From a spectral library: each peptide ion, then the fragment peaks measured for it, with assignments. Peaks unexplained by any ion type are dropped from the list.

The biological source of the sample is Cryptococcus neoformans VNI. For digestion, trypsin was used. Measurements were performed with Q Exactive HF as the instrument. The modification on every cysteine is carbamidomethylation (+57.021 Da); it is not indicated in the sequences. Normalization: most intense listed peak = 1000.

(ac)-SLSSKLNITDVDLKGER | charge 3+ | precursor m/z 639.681
86.097 / 1000 imm(L/I)
72.081 / 343 imm(V)
225.123 / 199 b2-18
361.182 / 173 y3
408.732 / 143 y7^2
489.276 / 115 y4
74.061 / 110 imm(T)
243.134 / 109 b2
175.119 / 93 y1
301.685 / 93 y5^2
717.387 / 75 y6
602.363 / 67 y5
399.187 / 53 b4-18
330.166 / 53 b3
130.050 / 44 b1
558.970 / 44 y15^3
201.123 / 44 int(LS)
686.874 / 42 y12^2
772.420 / 40 b7
516.770 / 39 y9^2
Est. probability: 99%

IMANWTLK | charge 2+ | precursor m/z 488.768
86.097 / 1000 imm(L/I)
217.137 / 682 a2
732.402 / 347 y6
245.131 / 169 b2
863.443 / 79 y7
129.102 / 69 y1-18
147.113 / 65 y1
104.053 / 50 imm(M)
661.365 / 46 y5
84.081 / 46 imm(K-17)
361.244 / 41 y3
547.323 / 28 y4
260.197 / 28 y2
130.086 / 22 y1-17
473.213 / 19 int(ANWT)
203.084 / 12 int(MA)
316.169 / 12 b3
Est. probability: 99%

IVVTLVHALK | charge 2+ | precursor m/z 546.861
185.165 / 1000 a2
213.159 / 865 b2
86.097 / 834 imm(L/I)
72.081 / 316 imm(V)
781.493 / 162 y7
880.559 / 151 y8
440.783 / 147 y8^2
147.113 / 122 y1
567.360 / 102 y5
312.227 / 98 b3
129.102 / 94 y1-18
468.292 / 87 y4
201.123 / 68 int(VT)
680.443 / 56 y6
413.276 / 52 b4
130.086 / 46 y1-17
490.318 / 45 y9^2
331.233 / 45 y3
173.128 / 38 int(VT-28)
84.081 / 35 imm(K-17)
185.129 / 30 int(AL)
199.144 / 29 int(VV)
110.072 / 28 imm(H)
171.149 / 28 int(VV-28)
157.133 / 27 int(AL-28)
395.264 / 27 b4-18
Est. probability: 99%

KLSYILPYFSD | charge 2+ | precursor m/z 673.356
221.076 / 1000 y2
120.081 / 784 imm(F)
628.260 / 299 y5
718.449 / 226 b6
60.045 / 209 imm(S)
235.107 / 205 int(FS)
368.144 / 198 y3
70.066 / 179 imm(P)
261.123 / 169 int(PY)
86.097 / 159 imm(L/I)
84.081 / 147 imm(K-17)
605.365 / 143 b5
134.045 / 135 y1
408.191 / 121 int(PYF)
233.128 / 91 int(PY-28)
477.271 / 85 int(LSYI)
364.186 / 84 int(LSY)
495.222 / 75 int(PYFS)
203.066 / 68 y2-18
350.134 / 68 y3-18
741.347 / 65 y6
690.455 / 61 a6
207.113 / 57 int(FS-28)
610.250 / 53 y5-18
136.076 / 42 imm(Y)
577.369 / 39 a5
408.254 / 38 b7^2
242.186 / 38 b2
329.218 / 32 b3
492.280 / 30 b4
700.438 / 22 b6-18
283.144 / 22 int(YF-28)
978.560 / 21 b8
374.207 / 20 int(LPY)
311.139 / 20 int(YF)
Est. probability: 99%